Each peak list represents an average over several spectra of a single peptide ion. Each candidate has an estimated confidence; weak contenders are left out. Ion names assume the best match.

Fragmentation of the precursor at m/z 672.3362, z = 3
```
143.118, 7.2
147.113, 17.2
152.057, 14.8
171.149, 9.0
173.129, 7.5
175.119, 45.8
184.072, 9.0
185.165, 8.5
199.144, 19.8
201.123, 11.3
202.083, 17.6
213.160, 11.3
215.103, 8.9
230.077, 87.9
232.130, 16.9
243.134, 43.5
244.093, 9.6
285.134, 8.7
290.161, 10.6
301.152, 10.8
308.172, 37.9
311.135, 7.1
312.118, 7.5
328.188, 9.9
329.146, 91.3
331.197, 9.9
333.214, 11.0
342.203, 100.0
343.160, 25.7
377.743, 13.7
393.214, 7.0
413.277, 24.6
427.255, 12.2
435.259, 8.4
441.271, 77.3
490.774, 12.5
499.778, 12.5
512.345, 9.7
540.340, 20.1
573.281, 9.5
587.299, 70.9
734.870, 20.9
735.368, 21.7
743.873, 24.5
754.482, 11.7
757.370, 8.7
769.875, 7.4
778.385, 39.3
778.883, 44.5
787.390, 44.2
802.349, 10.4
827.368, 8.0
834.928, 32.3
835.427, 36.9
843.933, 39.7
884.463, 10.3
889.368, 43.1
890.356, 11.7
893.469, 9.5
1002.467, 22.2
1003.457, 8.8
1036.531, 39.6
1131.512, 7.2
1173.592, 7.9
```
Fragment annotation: [(175.119, "y1 +R"), (754.482, "y6"), (377.743, "y6++"), (435.259, "y7++ +N[Deamidated]"), (499.778, "y8++ +E"), (743.873, "y12++"), (787.390, "y13++ +S"), (843.933, "y14++ +I"), (893.469, "y15++ +V"), (230.077, "b2 +ND"), (329.146, "b3 +V"), (490.774, "y8-H2O++"), (734.870, "y12-H2O++"), (735.368, "y12-NH3++"), (778.385, "y13-H2O++"), (778.883, "y13-NH3++"), (834.928, "y14-H2O++"), (835.427, "y14-NH3++"), (884.463, "y15-H2O++"), (311.135, "b3-H2O"), (312.118, "b3-NH3"), (202.083, "a2"), (301.152, "a3"), (173.129, "internal IS-CO"), (185.165, "internal VI-CO"), (201.123, "internal IS"), (213.160, "internal VI"), (215.103, "internal DV"), (328.188, "internal DVI")]
Leading candidate: NDVISPEFDEN[Deamidated]GRPLRR - high, 99%
Calculated mass: 2013.9868 Da
Intensity explained: 48%
Bond coverage: 8 of 16
From protein: tRNA (guanine-N(7)-)-methyltransferase (trmB, P0A8I5)
Residues the ladder does not order: N1-D2, P6-D9, G12-R16

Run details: Organism(s): Escherichia coli. Acquired with HCD fragmentation.